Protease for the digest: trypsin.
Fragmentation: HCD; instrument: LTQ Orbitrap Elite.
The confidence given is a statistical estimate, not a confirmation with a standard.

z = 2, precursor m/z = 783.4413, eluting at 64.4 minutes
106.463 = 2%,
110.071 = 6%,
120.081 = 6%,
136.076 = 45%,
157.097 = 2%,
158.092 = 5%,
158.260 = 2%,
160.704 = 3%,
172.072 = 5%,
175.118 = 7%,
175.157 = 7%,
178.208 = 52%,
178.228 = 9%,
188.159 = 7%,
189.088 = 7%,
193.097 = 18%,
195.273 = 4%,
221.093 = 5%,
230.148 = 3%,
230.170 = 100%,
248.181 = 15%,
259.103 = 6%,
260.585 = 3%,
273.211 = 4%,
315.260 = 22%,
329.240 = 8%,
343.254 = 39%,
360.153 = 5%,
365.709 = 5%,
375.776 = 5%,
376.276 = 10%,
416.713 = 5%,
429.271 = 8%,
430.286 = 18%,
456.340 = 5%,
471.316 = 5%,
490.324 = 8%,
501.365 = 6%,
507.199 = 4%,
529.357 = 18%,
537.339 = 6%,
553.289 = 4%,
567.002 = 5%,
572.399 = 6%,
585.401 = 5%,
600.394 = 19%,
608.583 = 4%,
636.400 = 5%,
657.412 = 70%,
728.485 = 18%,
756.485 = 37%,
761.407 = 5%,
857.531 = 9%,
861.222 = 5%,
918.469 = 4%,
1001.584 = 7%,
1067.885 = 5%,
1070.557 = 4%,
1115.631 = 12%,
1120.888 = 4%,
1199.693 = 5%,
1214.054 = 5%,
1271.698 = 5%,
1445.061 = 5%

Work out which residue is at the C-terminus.
Leucine or isoleucine (L/I)

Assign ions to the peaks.
mz,ion
343.25,b1
430.29,b2
529.36,b3
600.39,b4
657.41,b5
756.49,b6
857.53,b7
1001.58,b9
1115.63,b10
1271.70,b12
315.26,a1
501.37,a3
572.40,a4
728.49,a6
157.10,int GV
172.07,int GN
189.09,int TS
193.10,int GY-28
221.09,int GY
259.10,int SGN
360.15,int TSGN
136.08,imm Y
230.17,cleaved tag

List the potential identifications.
[TMT6plex]-ISVAGVTSGNVGYL - 99%

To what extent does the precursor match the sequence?
From the calculated m/z, 783.4405, an error of +1.1 ppm follows.

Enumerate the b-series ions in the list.
b1, b2, b3, b4, b5, b6, b7, b9, b10 and b12.

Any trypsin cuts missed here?
No.

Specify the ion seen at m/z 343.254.
Ion: b1. m/z: 343.254. Corresponds to the first residue (I), charge 1+.